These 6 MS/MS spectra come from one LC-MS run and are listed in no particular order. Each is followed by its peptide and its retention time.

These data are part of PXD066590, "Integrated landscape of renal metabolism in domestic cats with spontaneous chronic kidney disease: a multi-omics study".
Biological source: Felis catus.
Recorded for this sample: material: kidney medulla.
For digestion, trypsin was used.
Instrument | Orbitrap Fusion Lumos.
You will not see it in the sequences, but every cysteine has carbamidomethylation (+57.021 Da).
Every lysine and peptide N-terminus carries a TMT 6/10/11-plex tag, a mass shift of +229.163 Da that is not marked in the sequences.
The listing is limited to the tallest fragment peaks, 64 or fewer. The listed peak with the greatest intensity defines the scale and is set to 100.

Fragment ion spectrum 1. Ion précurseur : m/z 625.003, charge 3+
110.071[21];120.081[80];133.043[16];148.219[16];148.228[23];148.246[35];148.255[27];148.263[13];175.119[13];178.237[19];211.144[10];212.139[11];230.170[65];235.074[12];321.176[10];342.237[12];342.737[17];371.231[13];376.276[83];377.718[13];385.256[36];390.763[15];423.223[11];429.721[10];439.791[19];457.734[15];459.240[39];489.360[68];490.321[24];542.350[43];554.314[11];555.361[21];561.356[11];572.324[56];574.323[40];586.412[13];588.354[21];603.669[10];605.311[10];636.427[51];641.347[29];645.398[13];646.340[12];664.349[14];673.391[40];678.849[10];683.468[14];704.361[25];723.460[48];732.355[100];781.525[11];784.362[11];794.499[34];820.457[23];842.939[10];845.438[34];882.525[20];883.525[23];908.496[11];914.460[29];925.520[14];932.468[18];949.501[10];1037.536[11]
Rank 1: GGDLCLSM[+15.9949]ASFLK
Estimated probability: 99%
Peak labels:
110.071[21] unassigned;120.081[80] immonium F;133.043[16] immonium C(cam);148.219[16] unassigned;148.228[23] unassigned;148.246[35] unassigned;148.255[27] unassigned;148.263[13] unassigned;175.119[13] unassigned;178.237[19] unassigned;211.144[10] unassigned;212.139[11] unassigned;230.170[65] whole tag;235.074[12] internal SM[+15.9949];321.176[10] unassigned;342.237[12] unassigned;342.737[17] unassigned;371.231[13] unassigned;376.276[83] y1;377.718[13] unassigned;385.256[36] unassigned;390.763[15] unassigned;423.223[11] unassigned;429.721[10] unassigned;439.791[19] unassigned;457.734[15] unassigned;459.240[39] b3;489.360[68] y2;490.321[24] unassigned;542.350[43] unassigned;554.314[11] b4-H2O;555.361[21] unassigned;561.356[11] unassigned;572.324[56] b4;574.323[40] unassigned;586.412[13] unassigned;588.354[21] unassigned;603.669[10] parent-CH4SO(3+);605.311[10] unassigned;636.427[51] y3;641.347[29] unassigned;645.398[13] unassigned;646.340[12] unassigned;664.349[14] unassigned;673.391[40] unassigned;678.849[10] unassigned;683.468[14] unassigned;704.361[25] a5;723.460[48] y4;732.355[100] b5;781.525[11] unassigned;784.362[11] unassigned;794.499[34] y5;820.457[23] unassigned;842.939[10] unassigned;845.438[34] b6;882.525[20] unassigned;883.525[23] unassigned;908.496[11] unassigned;914.460[29] b7-H2O;925.520[14] unassigned;932.468[18] b7;949.501[10] unassigned;1037.536[11] unassigned
RT (min): 122.8

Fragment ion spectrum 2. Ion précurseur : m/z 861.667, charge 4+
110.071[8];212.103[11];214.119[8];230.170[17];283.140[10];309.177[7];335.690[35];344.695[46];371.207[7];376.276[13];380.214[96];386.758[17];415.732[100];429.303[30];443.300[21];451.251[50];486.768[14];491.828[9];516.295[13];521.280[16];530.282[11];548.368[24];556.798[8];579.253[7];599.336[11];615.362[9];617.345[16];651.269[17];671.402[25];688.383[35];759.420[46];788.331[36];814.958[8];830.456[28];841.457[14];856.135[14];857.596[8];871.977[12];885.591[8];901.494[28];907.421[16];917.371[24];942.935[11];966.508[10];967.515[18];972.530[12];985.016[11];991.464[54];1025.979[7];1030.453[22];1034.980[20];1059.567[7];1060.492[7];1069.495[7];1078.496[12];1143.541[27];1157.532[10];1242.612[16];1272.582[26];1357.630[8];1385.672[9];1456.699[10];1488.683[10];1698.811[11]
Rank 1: AAASSAAAAASASASSPAGGGGEALELLEHCGVCR
Estimated probability: 99%
Peak labels:
110.071[8] immonium H;212.103[11] unassigned;214.119[8] internal AAA;230.170[17] whole tag;283.140[10] internal PAGG;309.177[7] unassigned;335.690[35] unassigned;344.695[46] unassigned;371.207[7] unassigned;376.276[13] unassigned;380.214[96] unassigned;386.758[17] unassigned;415.732[100] unassigned;429.303[30] unassigned;443.300[21] unassigned;451.251[50] unassigned;486.768[14] unassigned;491.828[9] unassigned;516.295[13] unassigned;521.280[16] unassigned;530.282[11] unassigned;548.368[24] unassigned;556.798[8] unassigned;579.253[7] unassigned;599.336[11] b5-H2O;615.362[9] unassigned;617.345[16] b5;651.269[17] y5;671.402[25] unassigned;688.383[35] b6;759.420[46] b7;788.331[36] y6;814.958[8] unassigned;830.456[28] b8;841.457[14] unassigned;856.135[14] unassigned;857.596[8] unassigned;871.977[12] unassigned;885.591[8] unassigned;901.494[28] b9;907.421[16] y17(2+);917.371[24] y7;942.935[11] y18(2+);966.508[10] unassigned;967.515[18] unassigned;972.530[12] b10;985.016[11] unassigned;991.464[54] y19(2+);1025.979[7] y20-H2O(2+);1030.453[22] y8;1034.980[20] y20(2+);1059.567[7] b11;1060.492[7] unassigned;1069.495[7] y21-H2O(2+);1078.496[12] y21(2+);1143.541[27] y9;1157.532[10] y23(2+);1242.612[16] unassigned;1272.582[26] y10;1357.630[8] unassigned;1385.672[9] y11;1456.699[10] y12;1488.683[10] unassigned;1698.811[11] unassigned
Looks chimeric with: KANIPIMDTGENPEVPFPR [z=3] - y4 516.30, y5 615.36, y7 841.46, b4 885.59, y11 1242.61, y12 1357.63, y13 1488.68, y15 1698.81
RT (min): 118.7

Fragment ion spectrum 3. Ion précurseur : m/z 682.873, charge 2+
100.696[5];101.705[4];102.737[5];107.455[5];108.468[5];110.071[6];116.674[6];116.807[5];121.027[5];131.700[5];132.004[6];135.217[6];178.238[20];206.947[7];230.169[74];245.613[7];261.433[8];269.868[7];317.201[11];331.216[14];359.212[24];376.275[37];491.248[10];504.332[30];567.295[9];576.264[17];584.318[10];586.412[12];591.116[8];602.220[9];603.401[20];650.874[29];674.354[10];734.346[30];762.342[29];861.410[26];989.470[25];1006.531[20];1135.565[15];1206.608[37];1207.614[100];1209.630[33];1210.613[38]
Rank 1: ECGWVQK
Estimated probability: 99%
Peak labels:
100.696[5] unassigned;101.705[4] unassigned;102.737[5] unassigned;107.455[5] unassigned;108.468[5] unassigned;110.071[6] unassigned;116.674[6] unassigned;116.807[5] unassigned;121.027[5] unassigned;131.700[5] unassigned;132.004[6] unassigned;135.217[6] unassigned;178.238[20] unassigned;206.947[7] unassigned;230.169[74] whole tag;245.613[7] unassigned;261.433[8] unassigned;269.868[7] unassigned;317.201[11] unassigned;331.216[14] a1;359.212[24] b1;376.275[37] y1;491.248[10] a2;504.332[30] y2;567.295[9] unassigned;576.264[17] b3;584.318[10] unassigned;586.412[12] unassigned;591.116[8] unassigned;602.220[9] unassigned;603.401[20] y3;650.874[29] unassigned;674.354[10] parent-NH3(2+);734.346[30] a4;762.342[29] b4;861.410[26] b5;989.470[25] b6;1006.531[20] y6;1135.565[15] unassigned;1206.608[37] unassigned;1207.614[100] unassigned;1209.630[33] unassigned;1210.613[38] unassigned
RT (min): 42.8

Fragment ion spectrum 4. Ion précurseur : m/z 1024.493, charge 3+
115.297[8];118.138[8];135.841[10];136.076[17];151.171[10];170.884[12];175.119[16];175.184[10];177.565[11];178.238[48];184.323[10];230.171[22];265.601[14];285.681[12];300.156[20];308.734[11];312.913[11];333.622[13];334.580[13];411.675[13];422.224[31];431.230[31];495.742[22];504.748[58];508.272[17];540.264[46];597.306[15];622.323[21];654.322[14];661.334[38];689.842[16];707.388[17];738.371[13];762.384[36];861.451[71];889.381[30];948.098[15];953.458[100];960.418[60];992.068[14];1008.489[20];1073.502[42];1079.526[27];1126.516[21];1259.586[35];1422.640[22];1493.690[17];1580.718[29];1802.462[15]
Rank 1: STQDTVM[+15.9949]ALDALSAYWIASHTMEER
Estimated probability: 99%
Peak labels:
115.297[8] unassigned;118.138[8] unassigned;135.841[10] unassigned;136.076[17] immonium Y;151.171[10] unassigned;170.884[12] unassigned;175.119[16] y1;175.184[10] unassigned;177.565[11] unassigned;178.238[48] unassigned;184.323[10] unassigned;230.171[22] whole tag;265.601[14] unassigned;285.681[12] unassigned;300.156[20] internal ALD;308.734[11] unassigned;312.913[11] unassigned;333.622[13] unassigned;334.580[13] unassigned;411.675[13] unassigned;422.224[31] unassigned;431.230[31] internal VM[+15.9949]AL;495.742[22] unassigned;504.748[58] unassigned;508.272[17] unassigned;540.264[46] unassigned;597.306[15] unassigned;622.323[21] unassigned;654.322[14] unassigned;661.334[38] b4;689.842[16] unassigned;707.388[17] unassigned;738.371[13] unassigned;762.384[36] b5;861.451[71] b6;889.381[30] y7;948.098[15] unassigned;953.458[100] unassigned;960.418[60] y8;992.068[14] unassigned;1008.489[20] b7;1073.502[42] y9;1079.526[27] b8;1126.516[21] unassigned;1259.586[35] y10;1422.640[22] y11;1493.690[17] y12;1580.718[29] y13;1802.462[15] unassigned
RT (min): 152.7

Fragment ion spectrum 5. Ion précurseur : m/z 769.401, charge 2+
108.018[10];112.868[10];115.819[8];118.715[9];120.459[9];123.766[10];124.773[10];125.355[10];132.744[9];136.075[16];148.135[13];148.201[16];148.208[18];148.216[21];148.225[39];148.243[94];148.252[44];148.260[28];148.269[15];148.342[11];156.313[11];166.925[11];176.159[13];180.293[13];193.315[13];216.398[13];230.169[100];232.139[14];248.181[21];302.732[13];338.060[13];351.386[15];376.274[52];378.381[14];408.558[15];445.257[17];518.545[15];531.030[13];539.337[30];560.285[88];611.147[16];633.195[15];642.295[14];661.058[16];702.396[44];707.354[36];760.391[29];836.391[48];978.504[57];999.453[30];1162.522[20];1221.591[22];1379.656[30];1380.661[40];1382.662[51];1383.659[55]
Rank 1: SQDFEYYK
Estimated probability: 99%
Peak labels:
108.018[10] unassigned;112.868[10] unassigned;115.819[8] unassigned;118.715[9] unassigned;120.459[9] unassigned;123.766[10] unassigned;124.773[10] unassigned;125.355[10] unassigned;132.744[9] unassigned;136.075[16] immonium Y;148.135[13] unassigned;148.201[16] unassigned;148.208[18] unassigned;148.216[21] unassigned;148.225[39] unassigned;148.243[94] unassigned;148.252[44] unassigned;148.260[28] unassigned;148.269[15] unassigned;148.342[11] unassigned;156.313[11] unassigned;166.925[11] unassigned;176.159[13] unassigned;180.293[13] unassigned;193.315[13] unassigned;216.398[13] unassigned;230.169[100] whole tag;232.139[14] unassigned;248.181[21] unassigned;302.732[13] unassigned;338.060[13] unassigned;351.386[15] unassigned;376.274[52] y1;378.381[14] unassigned;408.558[15] unassigned;445.257[17] b2;518.545[15] unassigned;531.030[13] unassigned;539.337[30] y2;560.285[88] b3;611.147[16] unassigned;633.195[15] unassigned;642.295[14] unassigned;661.058[16] unassigned;702.396[44] y3;707.354[36] b4;760.391[29] parent-H2O(2+);836.391[48] b5;978.504[57] y5;999.453[30] b6;1162.522[20] b7;1221.591[22] y7;1379.656[30] unassigned;1380.661[40] unassigned;1382.662[51] unassigned;1383.659[55] unassigned
RT (min): 62.6

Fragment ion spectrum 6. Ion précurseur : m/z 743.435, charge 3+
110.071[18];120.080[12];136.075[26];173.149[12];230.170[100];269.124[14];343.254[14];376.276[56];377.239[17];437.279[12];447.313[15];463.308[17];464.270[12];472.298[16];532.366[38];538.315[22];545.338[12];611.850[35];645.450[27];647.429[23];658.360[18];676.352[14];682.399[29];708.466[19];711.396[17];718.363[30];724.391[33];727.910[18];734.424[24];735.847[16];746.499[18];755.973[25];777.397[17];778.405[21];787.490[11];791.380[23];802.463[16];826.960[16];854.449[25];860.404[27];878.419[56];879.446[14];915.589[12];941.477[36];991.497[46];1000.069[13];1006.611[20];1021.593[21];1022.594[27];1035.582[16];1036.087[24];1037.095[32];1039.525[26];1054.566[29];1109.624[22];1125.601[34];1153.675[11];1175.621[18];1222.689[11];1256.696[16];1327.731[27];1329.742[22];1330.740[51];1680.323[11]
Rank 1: LEMDKFPYVALSK
Estimated probability: 99%
Peak labels:
110.071[18] unassigned;120.080[12] immonium F;136.075[26] immonium Y;173.149[12] unassigned;230.170[100] whole tag;269.124[14] unassigned;343.254[14] b1;376.276[56] y1;377.239[17] unassigned;437.279[12] unassigned;447.313[15] unassigned;463.308[17] y2;464.270[12] unassigned;472.298[16] b2;532.366[38] unassigned;538.315[22] b5(2+);545.338[12] unassigned;611.850[35] b6(2+);645.450[27] unassigned;647.429[23] y4;658.360[18] unassigned;676.352[14] unassigned;682.399[29] unassigned;708.466[19] unassigned;711.396[17] unassigned;718.363[30] b4;724.391[33] unassigned;727.910[18] unassigned;734.424[24] unassigned;735.847[16] unassigned;746.499[18] y5;755.973[25] y9(2+);777.397[17] unassigned;778.405[21] unassigned;787.490[11] unassigned;791.380[23] unassigned;802.463[16] unassigned;826.960[16] b10(2+);854.449[25] unassigned;860.404[27] unassigned;878.419[56] unassigned;879.446[14] unassigned;915.589[12] unassigned;941.477[36] unassigned;991.497[46] unassigned;1000.069[13] unassigned;1006.611[20] y7;1021.593[21] unassigned;1022.594[27] unassigned;1035.582[16] unassigned;1036.087[24] unassigned;1037.095[32] unassigned;1039.525[26] unassigned;1054.566[29] unassigned;1109.624[22] unassigned;1125.601[34] unassigned;1153.675[11] y8;1175.621[18] unassigned;1222.689[11] b6;1256.696[16] unassigned;1327.731[27] unassigned;1329.742[22] unassigned;1330.740[51] unassigned;1680.323[11] unassigned
RT (min): 135.8